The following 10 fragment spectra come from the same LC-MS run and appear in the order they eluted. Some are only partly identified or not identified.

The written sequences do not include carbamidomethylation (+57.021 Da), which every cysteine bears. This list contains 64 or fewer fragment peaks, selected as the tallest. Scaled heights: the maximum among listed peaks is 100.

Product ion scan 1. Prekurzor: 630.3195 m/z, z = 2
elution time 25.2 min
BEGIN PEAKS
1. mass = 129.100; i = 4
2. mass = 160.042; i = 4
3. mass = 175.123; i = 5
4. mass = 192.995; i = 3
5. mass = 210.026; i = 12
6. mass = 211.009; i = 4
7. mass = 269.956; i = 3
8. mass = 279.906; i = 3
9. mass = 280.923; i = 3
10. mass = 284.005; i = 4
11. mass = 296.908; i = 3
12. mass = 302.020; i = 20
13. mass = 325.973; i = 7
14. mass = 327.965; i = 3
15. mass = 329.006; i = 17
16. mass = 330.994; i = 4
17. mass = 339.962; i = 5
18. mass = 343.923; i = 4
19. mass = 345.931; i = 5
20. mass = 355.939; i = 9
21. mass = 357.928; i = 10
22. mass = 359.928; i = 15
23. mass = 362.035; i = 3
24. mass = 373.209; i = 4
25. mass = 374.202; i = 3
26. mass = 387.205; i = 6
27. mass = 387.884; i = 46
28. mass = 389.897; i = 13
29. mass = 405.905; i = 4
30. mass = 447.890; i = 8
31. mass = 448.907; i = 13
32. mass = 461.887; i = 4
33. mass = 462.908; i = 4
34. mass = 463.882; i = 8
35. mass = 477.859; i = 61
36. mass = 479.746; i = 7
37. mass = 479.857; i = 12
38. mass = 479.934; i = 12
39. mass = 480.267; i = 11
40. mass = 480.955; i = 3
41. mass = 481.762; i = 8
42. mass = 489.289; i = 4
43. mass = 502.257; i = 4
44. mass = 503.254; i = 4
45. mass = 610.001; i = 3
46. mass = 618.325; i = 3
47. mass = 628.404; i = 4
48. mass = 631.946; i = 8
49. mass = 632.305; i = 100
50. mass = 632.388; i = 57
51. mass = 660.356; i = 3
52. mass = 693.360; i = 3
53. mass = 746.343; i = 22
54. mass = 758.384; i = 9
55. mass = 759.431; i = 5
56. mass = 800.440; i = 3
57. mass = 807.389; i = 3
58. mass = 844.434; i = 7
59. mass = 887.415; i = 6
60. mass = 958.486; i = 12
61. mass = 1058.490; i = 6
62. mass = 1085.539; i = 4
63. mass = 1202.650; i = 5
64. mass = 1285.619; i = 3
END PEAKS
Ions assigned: 373.21 (b4), 502.26 (y4), 758.38 (b7), 887.42 (b8), 1058.49 (y9-NH3), 1085.54 (b10)
Suggested sequence: ALSTRNDEPTR - 0.45; else something else - 0.55

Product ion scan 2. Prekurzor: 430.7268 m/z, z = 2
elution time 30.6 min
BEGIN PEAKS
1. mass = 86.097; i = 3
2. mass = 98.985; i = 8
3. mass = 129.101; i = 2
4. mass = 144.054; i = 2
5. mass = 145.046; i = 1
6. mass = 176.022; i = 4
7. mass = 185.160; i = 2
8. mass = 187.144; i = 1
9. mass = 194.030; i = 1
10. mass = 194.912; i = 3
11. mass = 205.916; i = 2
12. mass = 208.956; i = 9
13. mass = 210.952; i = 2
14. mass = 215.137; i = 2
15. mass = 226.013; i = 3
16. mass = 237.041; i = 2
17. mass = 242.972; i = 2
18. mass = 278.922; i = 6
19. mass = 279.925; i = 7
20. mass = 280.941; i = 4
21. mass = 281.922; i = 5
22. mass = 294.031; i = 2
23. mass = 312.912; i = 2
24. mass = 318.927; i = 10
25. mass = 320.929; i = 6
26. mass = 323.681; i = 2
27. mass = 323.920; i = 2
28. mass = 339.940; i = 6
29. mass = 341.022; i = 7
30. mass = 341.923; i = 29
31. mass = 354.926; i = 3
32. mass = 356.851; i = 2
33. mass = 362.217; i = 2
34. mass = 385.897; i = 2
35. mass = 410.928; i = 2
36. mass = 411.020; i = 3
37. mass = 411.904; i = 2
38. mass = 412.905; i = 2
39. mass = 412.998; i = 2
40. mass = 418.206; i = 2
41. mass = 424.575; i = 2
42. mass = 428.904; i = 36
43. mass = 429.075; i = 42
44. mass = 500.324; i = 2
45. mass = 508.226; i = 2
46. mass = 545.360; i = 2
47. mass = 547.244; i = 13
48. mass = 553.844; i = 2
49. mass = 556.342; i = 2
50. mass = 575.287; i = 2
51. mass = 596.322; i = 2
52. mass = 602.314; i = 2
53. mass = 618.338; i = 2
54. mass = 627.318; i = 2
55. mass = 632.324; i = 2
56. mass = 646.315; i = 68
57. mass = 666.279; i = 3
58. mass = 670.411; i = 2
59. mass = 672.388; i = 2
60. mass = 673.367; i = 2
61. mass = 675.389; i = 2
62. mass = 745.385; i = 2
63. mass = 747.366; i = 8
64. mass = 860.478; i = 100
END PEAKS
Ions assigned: 86.10 (Imm-L/I), 187.14 (a2), 215.14 (b2), 418.21 (y4), 547.24 (y5), 646.32 (y6), 747.37 (y7)
Suggested sequence: LTVEGDAR - 0.35; else something else - 0.65

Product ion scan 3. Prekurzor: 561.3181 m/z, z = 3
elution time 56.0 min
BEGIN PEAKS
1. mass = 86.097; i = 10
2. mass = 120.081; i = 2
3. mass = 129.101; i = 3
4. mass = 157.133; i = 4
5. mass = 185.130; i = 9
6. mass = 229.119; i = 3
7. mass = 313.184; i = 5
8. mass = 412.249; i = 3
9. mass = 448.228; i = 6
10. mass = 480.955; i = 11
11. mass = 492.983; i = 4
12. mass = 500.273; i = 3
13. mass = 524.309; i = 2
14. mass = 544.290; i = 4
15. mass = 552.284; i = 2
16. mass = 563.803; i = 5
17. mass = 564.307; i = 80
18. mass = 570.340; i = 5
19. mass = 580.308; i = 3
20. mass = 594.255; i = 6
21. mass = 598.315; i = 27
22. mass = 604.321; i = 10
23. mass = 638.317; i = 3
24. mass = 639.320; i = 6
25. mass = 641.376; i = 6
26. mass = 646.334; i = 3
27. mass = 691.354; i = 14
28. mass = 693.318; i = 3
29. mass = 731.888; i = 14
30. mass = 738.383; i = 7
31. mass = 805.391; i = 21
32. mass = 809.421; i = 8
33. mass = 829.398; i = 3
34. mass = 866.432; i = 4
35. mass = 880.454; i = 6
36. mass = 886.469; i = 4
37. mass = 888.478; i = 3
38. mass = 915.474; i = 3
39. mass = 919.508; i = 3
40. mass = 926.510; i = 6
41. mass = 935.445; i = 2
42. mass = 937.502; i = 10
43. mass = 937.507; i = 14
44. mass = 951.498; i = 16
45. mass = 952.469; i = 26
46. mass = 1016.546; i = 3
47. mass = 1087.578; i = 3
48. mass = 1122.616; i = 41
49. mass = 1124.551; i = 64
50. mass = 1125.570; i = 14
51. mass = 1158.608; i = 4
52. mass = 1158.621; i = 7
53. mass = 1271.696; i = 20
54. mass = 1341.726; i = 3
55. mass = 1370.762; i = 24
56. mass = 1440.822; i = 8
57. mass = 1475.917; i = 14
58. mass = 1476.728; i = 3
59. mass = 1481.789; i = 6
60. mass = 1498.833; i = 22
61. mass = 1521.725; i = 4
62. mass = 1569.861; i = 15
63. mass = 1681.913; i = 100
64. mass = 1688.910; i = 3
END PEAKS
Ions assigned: -
Suggested sequence: none found

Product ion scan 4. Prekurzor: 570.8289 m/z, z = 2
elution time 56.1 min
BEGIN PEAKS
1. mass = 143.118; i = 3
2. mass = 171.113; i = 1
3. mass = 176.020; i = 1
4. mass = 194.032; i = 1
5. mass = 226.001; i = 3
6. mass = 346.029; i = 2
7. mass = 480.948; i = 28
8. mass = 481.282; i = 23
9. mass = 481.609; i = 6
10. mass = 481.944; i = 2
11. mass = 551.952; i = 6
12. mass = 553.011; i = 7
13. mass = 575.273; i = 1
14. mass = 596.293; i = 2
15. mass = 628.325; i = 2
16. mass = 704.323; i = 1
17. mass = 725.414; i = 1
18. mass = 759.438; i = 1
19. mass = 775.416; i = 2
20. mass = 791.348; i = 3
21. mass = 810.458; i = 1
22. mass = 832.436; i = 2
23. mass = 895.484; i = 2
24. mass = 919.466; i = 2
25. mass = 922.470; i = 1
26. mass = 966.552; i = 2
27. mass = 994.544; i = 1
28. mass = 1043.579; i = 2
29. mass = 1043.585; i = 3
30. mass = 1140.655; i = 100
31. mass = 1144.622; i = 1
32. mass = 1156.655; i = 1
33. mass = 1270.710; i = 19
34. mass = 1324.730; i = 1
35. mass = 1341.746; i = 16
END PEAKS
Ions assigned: 628.33 (b5), 895.48 (b8), 966.55 (a9), 994.54 (b9), 1140.66 (parent)
Suggested sequence: VREGWPIGVK - 0.45; else something else - 0.55

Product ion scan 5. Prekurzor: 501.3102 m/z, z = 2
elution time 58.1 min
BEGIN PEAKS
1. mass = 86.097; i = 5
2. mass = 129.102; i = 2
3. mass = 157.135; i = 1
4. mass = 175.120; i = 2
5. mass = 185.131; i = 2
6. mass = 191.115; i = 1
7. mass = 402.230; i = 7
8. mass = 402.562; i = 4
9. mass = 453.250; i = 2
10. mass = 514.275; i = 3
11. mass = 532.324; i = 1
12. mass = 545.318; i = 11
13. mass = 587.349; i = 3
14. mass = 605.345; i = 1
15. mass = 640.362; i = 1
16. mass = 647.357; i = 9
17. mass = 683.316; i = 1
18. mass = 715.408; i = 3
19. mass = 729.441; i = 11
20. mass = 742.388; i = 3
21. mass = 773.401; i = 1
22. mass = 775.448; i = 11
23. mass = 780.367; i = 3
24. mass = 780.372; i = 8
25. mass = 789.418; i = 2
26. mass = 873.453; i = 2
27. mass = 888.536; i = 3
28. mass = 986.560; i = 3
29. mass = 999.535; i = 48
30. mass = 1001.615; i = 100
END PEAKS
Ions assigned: 86.10 (Imm-L/I), 175.12 (y1), 532.32 (y4), 647.36 (y5), 775.45 (y6), 888.54 (y7), 1001.62 (parent)
Suggested sequence: ILKDMILR - 0.45; else ILKDMIIR - 0.45
These differ only by I and L, which have the same mass.

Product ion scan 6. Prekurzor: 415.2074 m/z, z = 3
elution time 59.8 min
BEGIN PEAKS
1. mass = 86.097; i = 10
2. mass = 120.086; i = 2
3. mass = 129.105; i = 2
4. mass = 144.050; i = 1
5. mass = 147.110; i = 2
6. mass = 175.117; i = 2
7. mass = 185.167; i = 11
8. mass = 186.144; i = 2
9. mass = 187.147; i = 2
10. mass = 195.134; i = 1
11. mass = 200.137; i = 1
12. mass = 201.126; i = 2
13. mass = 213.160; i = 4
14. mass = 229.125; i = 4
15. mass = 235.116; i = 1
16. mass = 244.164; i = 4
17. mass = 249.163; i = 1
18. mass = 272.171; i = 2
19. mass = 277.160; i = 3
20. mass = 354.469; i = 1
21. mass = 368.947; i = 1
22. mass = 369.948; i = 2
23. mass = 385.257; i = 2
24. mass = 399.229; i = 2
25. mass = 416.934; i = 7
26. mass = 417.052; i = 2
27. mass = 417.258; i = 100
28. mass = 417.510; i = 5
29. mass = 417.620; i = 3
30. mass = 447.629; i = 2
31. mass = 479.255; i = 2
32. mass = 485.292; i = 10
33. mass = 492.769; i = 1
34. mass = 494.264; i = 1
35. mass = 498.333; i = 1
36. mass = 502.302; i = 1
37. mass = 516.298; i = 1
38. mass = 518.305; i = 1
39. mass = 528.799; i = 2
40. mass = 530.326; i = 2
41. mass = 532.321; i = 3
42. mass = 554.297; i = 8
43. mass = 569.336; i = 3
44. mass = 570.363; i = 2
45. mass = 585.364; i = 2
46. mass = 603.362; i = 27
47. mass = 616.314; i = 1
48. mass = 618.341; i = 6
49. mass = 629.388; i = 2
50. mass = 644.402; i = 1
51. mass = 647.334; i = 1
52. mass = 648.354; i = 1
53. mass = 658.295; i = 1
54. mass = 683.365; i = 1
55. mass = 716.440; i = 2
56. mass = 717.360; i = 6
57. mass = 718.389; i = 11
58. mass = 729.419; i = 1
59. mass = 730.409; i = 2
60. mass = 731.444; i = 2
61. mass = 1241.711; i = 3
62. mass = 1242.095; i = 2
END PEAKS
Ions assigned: 86.10 (Imm-L/I), 175.12 (y1), 272.17 (y2), 385.26 (y3), 516.30 (y4), 629.39 (y5)
Suggested sequence: DCIEPIMLPR - 0.40; else something else - 0.60

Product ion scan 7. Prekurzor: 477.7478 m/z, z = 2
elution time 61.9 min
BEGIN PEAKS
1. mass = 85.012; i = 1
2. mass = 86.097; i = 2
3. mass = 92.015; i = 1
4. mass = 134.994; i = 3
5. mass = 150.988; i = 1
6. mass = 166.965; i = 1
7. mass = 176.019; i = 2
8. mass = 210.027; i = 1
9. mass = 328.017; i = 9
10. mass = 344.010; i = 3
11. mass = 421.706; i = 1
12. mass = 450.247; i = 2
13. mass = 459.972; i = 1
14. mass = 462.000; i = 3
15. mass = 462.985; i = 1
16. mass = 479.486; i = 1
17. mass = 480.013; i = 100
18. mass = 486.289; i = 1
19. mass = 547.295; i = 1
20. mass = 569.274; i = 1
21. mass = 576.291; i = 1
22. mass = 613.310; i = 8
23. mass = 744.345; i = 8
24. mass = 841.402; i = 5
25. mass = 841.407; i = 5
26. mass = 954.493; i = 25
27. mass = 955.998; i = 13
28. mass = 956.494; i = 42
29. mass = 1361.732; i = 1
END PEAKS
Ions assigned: 86.10 (Imm-L/I), 450.25 (y3), 613.31 (y4), 744.35 (y5), 841.40 (y6), 954.49 (parent)
Suggested sequence: LPMYFQR - 0.90
Chemical formula: C45H67N11O10S
Mass error: +1.8 ppm
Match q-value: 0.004
Residues the ladder does not order: F5-R7

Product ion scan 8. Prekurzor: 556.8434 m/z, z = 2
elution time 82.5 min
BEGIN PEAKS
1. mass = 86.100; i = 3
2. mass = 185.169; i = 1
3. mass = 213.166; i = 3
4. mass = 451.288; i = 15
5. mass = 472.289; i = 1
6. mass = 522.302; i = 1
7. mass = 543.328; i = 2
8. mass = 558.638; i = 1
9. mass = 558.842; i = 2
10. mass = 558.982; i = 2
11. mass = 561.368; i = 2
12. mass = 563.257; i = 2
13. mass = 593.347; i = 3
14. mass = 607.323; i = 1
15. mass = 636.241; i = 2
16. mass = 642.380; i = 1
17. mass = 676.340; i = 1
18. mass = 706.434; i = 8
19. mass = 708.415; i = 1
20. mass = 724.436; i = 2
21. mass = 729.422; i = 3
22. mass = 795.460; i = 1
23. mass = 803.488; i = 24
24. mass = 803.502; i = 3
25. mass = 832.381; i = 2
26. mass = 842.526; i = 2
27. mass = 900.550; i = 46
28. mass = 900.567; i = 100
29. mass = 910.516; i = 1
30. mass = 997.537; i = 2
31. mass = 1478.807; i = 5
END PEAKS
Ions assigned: 522.30 (y4), 593.35 (y5), 706.43 (y6), 803.49 (y7)
Suggested sequence: VLPPLAAIYR - 0.80; else something else - 0.20

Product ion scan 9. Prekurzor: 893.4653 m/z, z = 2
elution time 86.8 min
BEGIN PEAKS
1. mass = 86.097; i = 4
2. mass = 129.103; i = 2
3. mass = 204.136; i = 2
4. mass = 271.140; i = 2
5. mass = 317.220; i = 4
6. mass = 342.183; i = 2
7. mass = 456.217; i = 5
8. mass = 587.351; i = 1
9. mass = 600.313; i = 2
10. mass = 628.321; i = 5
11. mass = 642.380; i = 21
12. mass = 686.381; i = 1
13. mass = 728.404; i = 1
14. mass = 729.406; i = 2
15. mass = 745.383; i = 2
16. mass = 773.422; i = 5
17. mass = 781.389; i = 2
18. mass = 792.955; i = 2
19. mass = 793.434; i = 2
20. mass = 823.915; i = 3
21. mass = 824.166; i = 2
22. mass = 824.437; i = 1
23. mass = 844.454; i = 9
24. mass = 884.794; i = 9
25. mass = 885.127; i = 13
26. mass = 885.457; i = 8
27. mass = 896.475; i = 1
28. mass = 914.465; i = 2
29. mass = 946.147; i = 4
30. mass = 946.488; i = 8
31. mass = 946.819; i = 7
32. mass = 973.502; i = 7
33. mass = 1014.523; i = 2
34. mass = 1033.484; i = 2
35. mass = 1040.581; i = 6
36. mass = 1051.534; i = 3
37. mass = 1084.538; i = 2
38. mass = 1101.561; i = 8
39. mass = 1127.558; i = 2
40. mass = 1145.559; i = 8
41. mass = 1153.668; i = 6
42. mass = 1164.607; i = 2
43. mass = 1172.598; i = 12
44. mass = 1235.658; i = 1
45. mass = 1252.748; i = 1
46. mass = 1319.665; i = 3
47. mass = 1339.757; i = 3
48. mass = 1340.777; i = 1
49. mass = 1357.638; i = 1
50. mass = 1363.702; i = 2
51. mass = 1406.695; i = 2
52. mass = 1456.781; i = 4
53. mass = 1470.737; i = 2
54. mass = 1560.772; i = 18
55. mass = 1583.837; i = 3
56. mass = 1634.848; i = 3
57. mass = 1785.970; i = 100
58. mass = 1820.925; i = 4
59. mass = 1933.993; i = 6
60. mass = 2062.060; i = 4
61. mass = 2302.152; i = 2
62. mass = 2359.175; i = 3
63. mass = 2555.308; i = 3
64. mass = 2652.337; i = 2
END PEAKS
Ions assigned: -
Suggested sequence: not identified

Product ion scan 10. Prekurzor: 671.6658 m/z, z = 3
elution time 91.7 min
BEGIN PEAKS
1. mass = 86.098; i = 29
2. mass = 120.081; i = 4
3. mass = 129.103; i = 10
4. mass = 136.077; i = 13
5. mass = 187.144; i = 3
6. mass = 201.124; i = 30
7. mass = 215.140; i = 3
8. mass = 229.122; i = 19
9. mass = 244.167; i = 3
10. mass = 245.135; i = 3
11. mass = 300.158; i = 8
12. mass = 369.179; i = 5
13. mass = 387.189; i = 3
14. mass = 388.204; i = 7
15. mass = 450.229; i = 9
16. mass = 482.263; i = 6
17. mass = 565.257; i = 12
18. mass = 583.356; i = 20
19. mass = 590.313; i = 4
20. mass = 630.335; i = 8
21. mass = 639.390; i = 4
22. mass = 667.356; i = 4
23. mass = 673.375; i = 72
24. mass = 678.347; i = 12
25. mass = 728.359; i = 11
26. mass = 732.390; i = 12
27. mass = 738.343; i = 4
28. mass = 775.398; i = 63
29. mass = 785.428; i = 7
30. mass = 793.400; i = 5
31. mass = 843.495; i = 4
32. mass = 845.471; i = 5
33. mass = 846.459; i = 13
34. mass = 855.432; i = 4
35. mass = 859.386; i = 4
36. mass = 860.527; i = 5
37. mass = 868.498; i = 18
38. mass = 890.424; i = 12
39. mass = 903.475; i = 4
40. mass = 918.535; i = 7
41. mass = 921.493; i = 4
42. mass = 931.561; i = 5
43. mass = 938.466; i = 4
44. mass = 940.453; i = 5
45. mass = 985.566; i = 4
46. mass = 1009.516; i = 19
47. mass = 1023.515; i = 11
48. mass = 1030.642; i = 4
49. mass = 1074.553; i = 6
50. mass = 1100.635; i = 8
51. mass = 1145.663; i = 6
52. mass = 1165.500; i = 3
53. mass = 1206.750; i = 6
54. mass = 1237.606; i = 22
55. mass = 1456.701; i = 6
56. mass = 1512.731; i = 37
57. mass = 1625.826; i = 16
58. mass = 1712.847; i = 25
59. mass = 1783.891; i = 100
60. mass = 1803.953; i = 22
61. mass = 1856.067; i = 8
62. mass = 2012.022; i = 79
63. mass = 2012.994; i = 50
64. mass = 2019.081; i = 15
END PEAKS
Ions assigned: -
Suggested sequence: unknown

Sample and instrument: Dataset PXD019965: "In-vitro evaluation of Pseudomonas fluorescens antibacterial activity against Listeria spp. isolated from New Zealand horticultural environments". The sample is from Pseudomonas fluorescens. Sample conditions: material: cells; medium: BHI broth; time: 24 h growth; extract: whole-cell lysate, tryptic digest. The protein sample was treated with trypsin for digestion. MS used: TripleTOF 6600.